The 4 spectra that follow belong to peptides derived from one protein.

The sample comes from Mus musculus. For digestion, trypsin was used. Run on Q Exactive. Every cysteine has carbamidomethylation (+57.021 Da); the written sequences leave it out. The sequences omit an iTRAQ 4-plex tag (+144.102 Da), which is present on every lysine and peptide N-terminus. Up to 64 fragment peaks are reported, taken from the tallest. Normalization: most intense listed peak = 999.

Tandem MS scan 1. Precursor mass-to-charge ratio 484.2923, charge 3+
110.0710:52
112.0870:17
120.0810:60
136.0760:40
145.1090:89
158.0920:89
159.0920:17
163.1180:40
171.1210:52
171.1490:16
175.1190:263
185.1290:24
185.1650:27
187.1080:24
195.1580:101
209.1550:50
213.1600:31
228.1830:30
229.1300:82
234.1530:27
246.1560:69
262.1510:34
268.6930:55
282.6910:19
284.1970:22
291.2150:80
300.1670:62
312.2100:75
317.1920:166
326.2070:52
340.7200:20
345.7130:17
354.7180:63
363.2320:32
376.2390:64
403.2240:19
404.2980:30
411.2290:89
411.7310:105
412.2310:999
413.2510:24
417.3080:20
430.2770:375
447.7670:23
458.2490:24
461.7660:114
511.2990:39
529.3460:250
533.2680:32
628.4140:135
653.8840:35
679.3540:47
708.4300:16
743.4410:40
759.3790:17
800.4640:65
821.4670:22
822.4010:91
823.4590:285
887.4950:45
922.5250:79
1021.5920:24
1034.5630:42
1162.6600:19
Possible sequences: {"KFSGDVVLAAR": 0.99}
Peak identities: 412.2310: b5(2+); 430.2770: y4; 823.4590: b5; 175.1190: y1; 529.3460: y5; 317.1920: y3; 628.4140: y6; 461.7660: b6(2+); 158.0920: y1-NH3; 145.1090: cleaved tag; 229.1300: y2-NH3; 922.5250: b6; 246.1560: y2; 800.4640: y8; 354.7180: b4(2+); 300.1670: y3-NH3; 120.0810: immonium F; 326.2070: b3(2+); 209.1550: b1(2+); 887.4950: y9; 1034.5630: y10; 743.4410: y7; 511.2990: b7(2+); 213.1600: int. VL; 185.1650: int. VL-CO; 185.1290: int. LA; 1021.5920: b7; 413.2510: y4-NH3; 284.1970: int. VLA; 417.3080: b1; 403.2240: b5-H2O(2+); 282.6910: b2(2+); 112.0870: immonium R-NH3; 345.7130: b4-H2O(2+); 708.4300: b4

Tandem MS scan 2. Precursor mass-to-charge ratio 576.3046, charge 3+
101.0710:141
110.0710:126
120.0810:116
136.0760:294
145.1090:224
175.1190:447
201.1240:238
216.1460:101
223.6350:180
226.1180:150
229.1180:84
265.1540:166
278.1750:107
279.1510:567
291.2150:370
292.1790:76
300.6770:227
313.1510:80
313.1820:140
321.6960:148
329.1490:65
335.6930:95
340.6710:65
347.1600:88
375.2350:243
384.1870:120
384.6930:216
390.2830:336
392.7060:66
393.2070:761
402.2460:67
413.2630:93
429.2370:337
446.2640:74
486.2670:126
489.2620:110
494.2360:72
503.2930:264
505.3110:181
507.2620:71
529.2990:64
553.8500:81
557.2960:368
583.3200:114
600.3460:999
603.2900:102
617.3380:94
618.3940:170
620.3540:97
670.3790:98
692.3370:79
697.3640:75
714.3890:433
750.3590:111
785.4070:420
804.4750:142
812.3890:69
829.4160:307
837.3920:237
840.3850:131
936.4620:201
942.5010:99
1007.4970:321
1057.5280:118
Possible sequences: {"FHQLDIDNPQSIR": 0.99}
Peak identities: 600.3460: y5; 393.2070: b5(2+); 279.1510: b3(2+); 175.1190: y1; 714.3890: y6; 785.4070: b5; 557.2960: b3; 429.2370: b2; 829.4160: y7; 503.2930: y4; 375.2350: y3; 201.1240: int. SI; 300.6770: y5(2+); 145.1090: cleaved tag; 384.6930: b5-NH3(2+); 226.1180: int. PQ; 101.0710: immonium Q; 110.0710: immonium H; 486.2670: y4-NH3; 1057.5280: y9; 120.0810: immonium F; 583.3200: y5-NH3; 942.5010: y8; 670.3790: b4; 335.6930: b4(2+); 229.1180: int. LD; 313.1510: int. PQS; 292.1790: b1; 697.3640: y6-NH3; 494.2360: int. HQLD; 507.2620: b7(2+); 812.3890: y7-NH3; 529.2990: a3

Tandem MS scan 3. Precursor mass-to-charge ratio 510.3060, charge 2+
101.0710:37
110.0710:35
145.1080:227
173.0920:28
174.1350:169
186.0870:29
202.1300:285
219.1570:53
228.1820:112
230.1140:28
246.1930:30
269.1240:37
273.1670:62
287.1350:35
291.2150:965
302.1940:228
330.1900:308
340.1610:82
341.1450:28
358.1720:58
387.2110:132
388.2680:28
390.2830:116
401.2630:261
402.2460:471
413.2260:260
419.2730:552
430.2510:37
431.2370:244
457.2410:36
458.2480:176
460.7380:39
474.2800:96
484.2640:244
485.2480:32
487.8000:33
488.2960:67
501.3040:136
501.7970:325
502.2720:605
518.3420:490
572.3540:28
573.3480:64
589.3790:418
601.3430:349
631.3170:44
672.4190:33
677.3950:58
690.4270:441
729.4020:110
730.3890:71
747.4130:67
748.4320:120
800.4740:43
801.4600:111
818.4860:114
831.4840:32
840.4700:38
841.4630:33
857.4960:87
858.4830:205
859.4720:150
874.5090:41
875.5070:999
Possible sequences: {"GQTAVQK": 0.99}
Peak identities: 291.2150: y1; 502.2720: b4; 419.2730: y2; 518.3420: y3; 402.2460: y2-NH3; 690.4270: y5; 589.3790: y4; 601.3430: b5; 501.7970: parent-NH3(2+); 330.1900: b2; 202.1300: b1; 401.2630: y2-H2O; 413.2260: b3-H2O; 431.2370: b3; 484.2640: b4-H2O; 302.1940: a2; 145.1080: cleaved tag; 174.1350: a1; 501.3040: parent-H2O(2+); 818.4860: y6; 801.4600: y6-NH3; 729.4020: b6; 474.2800: a4; 573.3480: a5; 800.4740: y6-H2O; 101.0710: immonium Q; 672.4190: y5-H2O; 485.2480: b4-NH3; 230.1140: int. QT; 173.0920: int. TA; 572.3540: y4-NH3

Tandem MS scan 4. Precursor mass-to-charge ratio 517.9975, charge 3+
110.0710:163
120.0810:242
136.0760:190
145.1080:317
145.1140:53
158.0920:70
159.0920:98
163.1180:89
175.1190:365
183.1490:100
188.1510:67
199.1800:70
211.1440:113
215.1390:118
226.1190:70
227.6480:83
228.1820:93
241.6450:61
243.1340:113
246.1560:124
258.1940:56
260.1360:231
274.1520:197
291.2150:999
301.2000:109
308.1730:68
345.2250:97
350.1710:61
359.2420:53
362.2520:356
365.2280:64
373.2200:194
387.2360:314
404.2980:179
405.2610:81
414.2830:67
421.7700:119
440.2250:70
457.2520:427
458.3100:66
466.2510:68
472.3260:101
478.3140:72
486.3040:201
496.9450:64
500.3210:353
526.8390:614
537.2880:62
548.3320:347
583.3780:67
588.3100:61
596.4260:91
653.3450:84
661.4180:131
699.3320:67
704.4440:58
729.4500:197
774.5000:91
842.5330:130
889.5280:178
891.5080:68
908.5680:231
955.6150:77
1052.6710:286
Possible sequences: {"ELLPLIKPQGR": 0.99}
Peak identities: 526.8390: y8(2+); 457.2520: y4; 175.1190: y1; 500.3210: b3; 145.1080: cleaved tag; 387.2360: b2; 1052.6710: y8; 274.1520: b1; 729.4500: y5; 842.5330: y6; 246.1560: a1; 421.7700: y6(2+); 472.3260: a3; 596.4260: int. PLIK; 955.6150: y7; 478.3140: y7(2+); 158.0920: y1-NH3; 440.2250: y4-NH3; 583.3780: y9(2+); 365.2280: y5(2+); 359.2420: a2

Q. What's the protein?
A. Carbonyl reductase [NADPH] 1 (Cbr1, P48758).

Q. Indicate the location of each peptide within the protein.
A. KFSGDVVLAAR (28-38), GQTAVQK (43-49), FHQLDIDNPQSIR (59-71), ELLPLIKPQGR (124-134).

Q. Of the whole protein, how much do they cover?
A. Sequence coverage is 15% (42 of 277 residues).